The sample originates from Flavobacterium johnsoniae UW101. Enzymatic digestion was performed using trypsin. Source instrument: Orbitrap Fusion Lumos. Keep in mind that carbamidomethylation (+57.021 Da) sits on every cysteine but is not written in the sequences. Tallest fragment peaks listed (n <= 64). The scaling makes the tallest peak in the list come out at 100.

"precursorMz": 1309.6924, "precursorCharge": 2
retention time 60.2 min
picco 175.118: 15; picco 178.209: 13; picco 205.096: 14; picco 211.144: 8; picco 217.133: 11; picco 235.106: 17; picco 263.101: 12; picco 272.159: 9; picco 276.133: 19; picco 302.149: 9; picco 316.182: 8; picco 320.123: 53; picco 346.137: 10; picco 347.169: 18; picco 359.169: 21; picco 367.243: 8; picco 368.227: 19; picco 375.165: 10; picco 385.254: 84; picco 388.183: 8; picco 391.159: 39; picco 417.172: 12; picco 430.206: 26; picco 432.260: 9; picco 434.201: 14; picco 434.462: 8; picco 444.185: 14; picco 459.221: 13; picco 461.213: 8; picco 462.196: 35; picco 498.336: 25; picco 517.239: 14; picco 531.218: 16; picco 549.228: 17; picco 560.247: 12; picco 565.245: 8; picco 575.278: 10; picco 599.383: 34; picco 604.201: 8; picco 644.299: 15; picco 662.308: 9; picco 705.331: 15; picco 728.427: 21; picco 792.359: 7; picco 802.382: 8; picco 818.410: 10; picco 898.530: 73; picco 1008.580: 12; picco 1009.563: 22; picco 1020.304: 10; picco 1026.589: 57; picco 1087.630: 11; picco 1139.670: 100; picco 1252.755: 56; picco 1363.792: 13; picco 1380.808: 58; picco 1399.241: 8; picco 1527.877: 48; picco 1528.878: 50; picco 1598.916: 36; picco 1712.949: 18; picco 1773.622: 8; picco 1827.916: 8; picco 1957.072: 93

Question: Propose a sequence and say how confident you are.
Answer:
1. DFGAALSPFNAFQIIQGLETLPIR [very high]

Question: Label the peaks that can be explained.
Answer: [(175.118, "y1"), (385.254, "y3"), (498.336, "y4"), (599.383, "y5"), (728.427, "y6"), (898.530, "y8"), (1026.589, "y9"), (1139.670, "y10"), (1252.755, "y11"), (1380.808, "y12"), (1527.877, "y13"), (1598.916, "y14"), (1712.949, "y15"), (1957.072, "y17"), (263.101, "b2"), (320.123, "b3"), (391.159, "b4"), (462.196, "b5"), (575.278, "b6"), (662.308, "b7"), (367.243, "y3-H2O"), (368.227, "y3-NH3"), (1008.580, "y9-H2O"), (1009.563, "y9-NH3"), (1363.792, "y12-NH3"), (444.185, "b5-H2O"), (644.299, "b7-H2O"), (235.106, "a2"), (434.201, "a5"), (205.096, "int. FG"), (211.144, "int. LP"), (272.159, "int. ALS"), (276.133, "int. FQ"), (347.169, "int. AFQ"), (359.169, "int. PFN"), (430.206, "int. PFNA"), (461.213, "int. NAFQ"), (705.331, "int. PFNAFQ"), (1528.878, "y13 iso1")]

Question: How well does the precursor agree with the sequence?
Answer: Compared with the calculated m/z (1309.7025), the error amounts to -7.7 ppm.

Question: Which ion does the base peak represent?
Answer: m/z 1139.670 is y10: the last 10 residues (IQGLETLPIR), charge 1+.

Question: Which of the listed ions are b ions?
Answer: b2, b3, b4, b5, b6 and b7.